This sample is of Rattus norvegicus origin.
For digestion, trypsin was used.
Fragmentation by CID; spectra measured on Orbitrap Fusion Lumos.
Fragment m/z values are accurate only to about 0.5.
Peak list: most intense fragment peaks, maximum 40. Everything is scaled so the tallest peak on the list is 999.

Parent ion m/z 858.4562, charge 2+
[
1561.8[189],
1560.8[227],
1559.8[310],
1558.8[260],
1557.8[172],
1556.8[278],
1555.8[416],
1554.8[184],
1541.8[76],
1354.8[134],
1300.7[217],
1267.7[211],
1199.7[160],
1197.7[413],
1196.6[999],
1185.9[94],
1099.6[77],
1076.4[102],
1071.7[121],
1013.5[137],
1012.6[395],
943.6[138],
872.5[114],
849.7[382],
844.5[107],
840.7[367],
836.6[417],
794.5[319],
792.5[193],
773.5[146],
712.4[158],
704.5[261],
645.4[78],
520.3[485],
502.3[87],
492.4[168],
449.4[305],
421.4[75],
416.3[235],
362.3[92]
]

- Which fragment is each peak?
  362.3 (b1); 416.3 (y4); 421.4 (a2); 449.4 (b2); 492.4 (a3); 502.3 (b3-H2O); 520.3 (b3); 645.4 (y6); 704.5 (b5); 773.5 (y7 or a6); 844.5 (y8); 849.7 (prec-H2O^2); 872.5 (b7); 943.6 (b8); 1012.6 (y10); 1013.5 (y10 13C); 1071.7 (b9); 1099.6 (y11); 1196.6 (y12); 1197.7 (y12 13C); 1199.7 (b10); 1267.7 (y13); 1300.7 (b11); 1354.8 (y14); 1541.8 (b14)

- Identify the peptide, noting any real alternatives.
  {"[TMTpro]-GSAPSPAAQQTPGSR": "99%"}

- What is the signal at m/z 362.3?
  Ion: b1. m/z: 362.3. Corresponds to the first residue (G), charge 1+.